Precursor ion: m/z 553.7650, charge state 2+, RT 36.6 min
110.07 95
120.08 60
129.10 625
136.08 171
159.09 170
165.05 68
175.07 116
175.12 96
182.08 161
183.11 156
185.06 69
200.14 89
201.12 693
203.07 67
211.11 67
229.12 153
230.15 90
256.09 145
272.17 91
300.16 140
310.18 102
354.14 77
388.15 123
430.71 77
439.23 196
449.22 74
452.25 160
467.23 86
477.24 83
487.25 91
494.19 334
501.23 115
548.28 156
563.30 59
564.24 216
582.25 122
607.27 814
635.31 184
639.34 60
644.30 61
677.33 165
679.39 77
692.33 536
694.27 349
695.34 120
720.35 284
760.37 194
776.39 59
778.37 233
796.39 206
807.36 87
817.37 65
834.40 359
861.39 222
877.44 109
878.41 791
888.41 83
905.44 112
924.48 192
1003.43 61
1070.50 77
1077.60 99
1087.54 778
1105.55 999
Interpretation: EVWGSASTNR (prob. 0.99)
Mods: none; Formula: C46H71N15O17; Theoretical neutral mass: 1105.5152 Da; Share of listed intensity explained: 25%; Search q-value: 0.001; Measured neutral mass: 1105.515 Da
What each peak is: [(878.41, "y8"), (201.12, "a2"), (692.33, "y7"), (861.39, "y8-NH3"), (635.31, "y6"), (159.09, "immonium W"), (548.28, "y5"), (229.12, "b2"), (175.12, "y1"), (477.24, "y4"), (430.71, "y8-H2O^2"), (211.11, "b2-H2O")]
Probably co-isolated: EVTHDITKY, 2+, precursor 553.28. Ions: y1 182.08, y2 310.18, b4 467.23, b5 582.25, y5 639.34, b6 695.34, y6 776.39, b7 796.39, y7 877.44, b8 924.48

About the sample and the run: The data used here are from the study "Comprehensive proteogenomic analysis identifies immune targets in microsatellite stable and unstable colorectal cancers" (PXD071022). Source species: Homo sapiens. Sample conditions: material: primary tumor tissue (colon); clinical group: colorectal adenocarcinoma; extract: HLA class I peptides (W6/32 immunoprecipitation). Measurement was carried out with no protease digestion. MS used: Orbitrap Ascend.